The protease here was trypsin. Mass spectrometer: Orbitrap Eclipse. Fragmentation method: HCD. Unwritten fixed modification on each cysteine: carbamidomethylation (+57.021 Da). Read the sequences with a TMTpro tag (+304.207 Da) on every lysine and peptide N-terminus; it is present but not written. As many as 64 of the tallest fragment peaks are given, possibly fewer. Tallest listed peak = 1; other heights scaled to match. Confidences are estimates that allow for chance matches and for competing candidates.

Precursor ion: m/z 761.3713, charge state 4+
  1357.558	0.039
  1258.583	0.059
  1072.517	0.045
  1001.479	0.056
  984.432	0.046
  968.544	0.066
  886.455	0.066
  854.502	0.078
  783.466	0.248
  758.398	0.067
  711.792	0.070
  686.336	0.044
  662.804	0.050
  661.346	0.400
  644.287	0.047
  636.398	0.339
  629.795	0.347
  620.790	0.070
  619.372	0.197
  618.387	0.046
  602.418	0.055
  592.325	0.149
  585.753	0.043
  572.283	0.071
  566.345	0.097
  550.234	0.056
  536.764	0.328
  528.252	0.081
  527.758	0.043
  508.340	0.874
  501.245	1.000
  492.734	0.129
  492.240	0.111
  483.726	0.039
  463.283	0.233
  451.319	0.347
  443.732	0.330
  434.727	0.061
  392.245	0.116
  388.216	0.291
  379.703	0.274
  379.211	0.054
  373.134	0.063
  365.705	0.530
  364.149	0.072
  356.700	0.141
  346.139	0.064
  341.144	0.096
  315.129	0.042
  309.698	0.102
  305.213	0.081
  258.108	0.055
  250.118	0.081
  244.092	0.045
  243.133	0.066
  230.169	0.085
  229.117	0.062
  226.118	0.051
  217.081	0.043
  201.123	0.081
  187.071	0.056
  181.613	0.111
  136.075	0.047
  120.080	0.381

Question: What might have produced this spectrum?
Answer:
1. SAES(ph)PQDAADLFTDLENAFQGK [secure]

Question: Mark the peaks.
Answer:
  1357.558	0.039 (unassigned)
  1258.583	0.059 (b10-98)
  1072.517	0.045 (b8-98)
  1001.479	0.056 (b7-98)
  984.432	0.046 (b6)
  968.544	0.066 (y6)
  886.455	0.066 (b6-98)
  854.502	0.078 (y5)
  783.466	0.248 (y4)
  758.398	0.067 (b5-98)
  711.792	0.070 (unassigned)
  686.336	0.044 (unassigned)
  662.804	0.050 (unassigned)
  661.346	0.400 (b4-98)
  644.287	0.047 (unassigned)
  636.398	0.339 (y3)
  629.795	0.347 (unassigned)
  620.790	0.070 (unassigned)
  619.372	0.197 (y3-17)
  618.387	0.046 (y3-18)
  602.418	0.055 (unassigned)
  592.325	0.149 (b3)
  585.753	0.043 (unassigned)
  572.283	0.071 (unassigned)
  566.345	0.097 (unassigned)
  550.234	0.056 (unassigned)
  536.764	0.328 (unassigned)
  528.252	0.081 (unassigned)
  527.758	0.043 (unassigned)
  508.340	0.874 (y2)
  501.245	1.000 (unassigned)
  492.734	0.129 (unassigned)
  492.240	0.111 (unassigned)
  483.726	0.039 (unassigned)
  463.283	0.233 (b2)
  451.319	0.347 (y1)
  443.732	0.330 (unassigned)
  434.727	0.061 (unassigned)
  392.245	0.116 (b1)
  388.216	0.291 (unassigned)
  379.703	0.274 (unassigned)
  379.211	0.054 (unassigned)
  373.134	0.063 (DAAD internal)
  365.705	0.530 (unassigned)
  364.149	0.072 (FTD internal)
  356.700	0.141 (unassigned)
  346.139	0.064 (FTD-18 internal)
  341.144	0.096 (PQD internal)
  315.129	0.042 (QDA internal)
  309.698	0.102 (unassigned)
  305.213	0.081 (intact tag)
  258.108	0.055 (DAA internal)
  250.118	0.081 (unassigned)
  244.092	0.045 (unassigned)
  243.133	0.066 (unassigned)
  230.169	0.085 (unassigned)
  229.117	0.062 (unassigned)
  226.118	0.051 (unassigned)
  217.081	0.043 (unassigned)
  201.123	0.081 (unassigned)
  187.071	0.056 (unassigned)
  181.613	0.111 (unassigned)
  136.075	0.047 (unassigned)
  120.080	0.381 (Imm-F)

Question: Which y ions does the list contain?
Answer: y1, y2, y3, y4, y5 and y6.

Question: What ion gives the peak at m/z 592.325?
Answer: The m/z 592.325 peak is b3, meaning the first 3 residues (SAE), charge 1+.

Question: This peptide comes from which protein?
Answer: Gamma-tubulin complex component 3 (TUBGCP3, Q96CW5), residues 512 to 533.